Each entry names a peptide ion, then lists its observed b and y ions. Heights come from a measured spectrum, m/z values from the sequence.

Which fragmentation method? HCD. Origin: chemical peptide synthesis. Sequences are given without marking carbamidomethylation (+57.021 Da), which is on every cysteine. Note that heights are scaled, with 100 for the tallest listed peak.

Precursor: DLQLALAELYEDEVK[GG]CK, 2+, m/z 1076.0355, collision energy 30
229.118   22 b2
307.143   16 y2
357.177   90 b3
470.261   57 b4
541.298   100 b5
549.281   48 y3
648.350   15 y4
654.382   38 b6
725.419   24 b7
777.392   19 y5
854.462   27 b8
892.419   23 y6
967.546   19 b9
1021.462   38 y7
1184.525   79 y8
1297.609   46 y9
1426.652   42 y10
1497.689   63 y11
1610.773   33 y12
1681.810   21 y13

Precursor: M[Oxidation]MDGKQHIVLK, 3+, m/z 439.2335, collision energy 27
147.113   72 y1
260.197   37 y2
279.083   13 b2
305.208   11 y5^2+
354.146   2 b6^2+
359.265   20 y3
369.237   2 y6^2+
394.110   9 b3
422.676   11 b7^2+
461.795   50 y8^2+
472.349   24 y4
479.218   20 b8^2+
519.309   100 y9^2+
584.829   67 y10^2+
609.408   20 y5
707.285   2 b6
737.467   11 y6
844.344   7 b7

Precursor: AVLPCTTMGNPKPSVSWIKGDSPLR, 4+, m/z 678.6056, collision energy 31
171.113   78 b2
175.119   26 y1
284.197   17 b3
385.256   4 y3
386.719   13 y7^2+
443.261   4 y8^2+
472.288   35 y4
541.280   9 b5
579.817   9 y10^2+
587.315   9 y5
642.328   4 b6
644.336   61 y6
672.867   4 y12^2+
690.698   9 y19^3+
721.394   65 y13^2+
724.381   22 y20^3+
772.431   35 y7
777.394   9 b15^2+
777.724   22 y21^3+
810.075   100 y22^3+
833.967   22 y15^2+
846.435   4 b24^3+
847.770   9 y23^3+
885.515   9 y8
919.500   9 y17^2+
970.492   9 b18^2+
985.020   4 y18^2+
1035.544   9 y19^2+
1071.595   4 y9
1086.068   17 y20^2+
1158.627   9 y10
1166.083   4 y21^2+
1441.780   22 y13